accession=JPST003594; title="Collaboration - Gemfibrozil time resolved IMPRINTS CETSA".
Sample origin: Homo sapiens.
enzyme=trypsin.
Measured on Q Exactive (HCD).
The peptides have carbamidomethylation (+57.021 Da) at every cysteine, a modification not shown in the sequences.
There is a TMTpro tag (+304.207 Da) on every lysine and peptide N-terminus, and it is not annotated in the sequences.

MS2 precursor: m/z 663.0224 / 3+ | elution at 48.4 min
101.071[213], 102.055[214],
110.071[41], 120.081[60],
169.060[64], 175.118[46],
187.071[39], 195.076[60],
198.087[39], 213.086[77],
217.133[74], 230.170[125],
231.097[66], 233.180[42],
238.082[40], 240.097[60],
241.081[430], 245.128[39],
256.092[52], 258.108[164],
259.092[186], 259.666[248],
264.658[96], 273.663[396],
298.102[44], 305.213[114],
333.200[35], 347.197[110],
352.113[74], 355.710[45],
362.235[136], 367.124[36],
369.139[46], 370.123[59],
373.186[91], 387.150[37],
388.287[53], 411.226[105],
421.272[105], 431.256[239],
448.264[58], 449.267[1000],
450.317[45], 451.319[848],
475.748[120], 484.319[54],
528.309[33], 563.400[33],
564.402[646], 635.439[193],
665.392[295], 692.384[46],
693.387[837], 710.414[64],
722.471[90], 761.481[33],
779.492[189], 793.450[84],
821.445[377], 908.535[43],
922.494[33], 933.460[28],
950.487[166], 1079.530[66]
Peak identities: 451.32 y1+ | 564.40 y2+ | 635.44 y3+ | 722.47 y4+ | 779.49 y5+ | 908.54 y6+ | 362.24 b1+ | 449.27 b2+ | 693.39 b4+ | 821.45 b5+ | 950.49 b6+ | 1079.53 b7+ | 761.48 y5-H2O+ | 431.26 b2-H2O+ | 528.31 b3-H2O+ | 933.46 b6-NH3+ | 421.27 a2+ | 665.39 a4+ | 793.45 a5+ | 922.49 a6+ | 169.06 int. EG-H2O | 187.07 int. EG | 217.13 int. PF-CO | 231.10 int. EE-CO | 240.10 int. QE-H2O | 241.08 int. EE-H2O | 245.13 int. PF | 258.11 int. QE | 259.09 int. EE | 369.14 int. QEE-H2O | 373.19 int. PFQ | 387.15 int. QEE | 101.07 immonium Q | 102.06 immonium E | 120.08 immonium F | 305.21 whole tag
Best hit: GSPFQEEEGSALK, almost certain, 99%
Mods: only the fixed ones | Calculated monoisotopic mass: 1986.0555 Da | Precursor mass error: -5.1 ppm | Share of listed intensity explained: 77% | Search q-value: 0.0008 | Order not fixed by the main ion series: P3-F4